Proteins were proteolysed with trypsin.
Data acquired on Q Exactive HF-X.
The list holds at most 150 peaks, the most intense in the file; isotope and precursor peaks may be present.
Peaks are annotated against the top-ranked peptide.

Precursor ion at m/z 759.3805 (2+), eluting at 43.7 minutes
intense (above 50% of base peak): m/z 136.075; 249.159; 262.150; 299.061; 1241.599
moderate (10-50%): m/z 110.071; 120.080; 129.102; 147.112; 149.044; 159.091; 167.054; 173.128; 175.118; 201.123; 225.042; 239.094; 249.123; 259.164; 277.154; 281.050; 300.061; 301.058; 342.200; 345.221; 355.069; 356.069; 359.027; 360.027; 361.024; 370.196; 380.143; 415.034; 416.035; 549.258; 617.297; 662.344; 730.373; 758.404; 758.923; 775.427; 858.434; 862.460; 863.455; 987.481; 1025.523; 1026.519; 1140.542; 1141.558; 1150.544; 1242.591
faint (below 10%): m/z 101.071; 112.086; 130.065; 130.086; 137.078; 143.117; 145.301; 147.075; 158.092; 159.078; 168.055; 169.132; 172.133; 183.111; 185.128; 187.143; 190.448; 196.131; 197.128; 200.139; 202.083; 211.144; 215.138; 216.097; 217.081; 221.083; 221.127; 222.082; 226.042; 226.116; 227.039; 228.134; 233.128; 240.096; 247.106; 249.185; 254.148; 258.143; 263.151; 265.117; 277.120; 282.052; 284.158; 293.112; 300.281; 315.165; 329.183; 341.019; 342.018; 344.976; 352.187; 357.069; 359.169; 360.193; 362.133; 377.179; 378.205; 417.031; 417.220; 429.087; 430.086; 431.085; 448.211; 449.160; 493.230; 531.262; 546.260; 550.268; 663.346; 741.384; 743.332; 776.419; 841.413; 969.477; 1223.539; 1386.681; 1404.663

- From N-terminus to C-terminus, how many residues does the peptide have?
  Residues: 13.

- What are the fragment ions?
  - 112.09: imm R-NH3
- 136.08: imm Y
- 137.08: imm Y iso1
- 158.09: y1-NH3
- 175.12: y1
- 249.16: a2
- 262.15: y2
- 263.15: y2 iso1
- 277.15: b2
- 359.17: y3-H2O
- 360.19: b3-H2O
- 362.13: internal-YTD-H2O
- 377.18: y3
- 378.21: b3
- 380.14: internal-YTD
- 448.21: y4
- 493.23: b4
- 549.26: y5
- 662.34: y6
- 663.35: y6 iso1
- 743.33: b6
- 775.43: y7
- 862.46: y8
- 969.48: b8
- 1025.52: y9
- 1026.52: y9 iso1
- 1140.54: y10
- 1241.60: y11
- 1404.66: y12

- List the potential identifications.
  1) IYTDYSLLTADSR (confidence 99%)

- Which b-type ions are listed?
  b2, b3, b4, b6 and b8.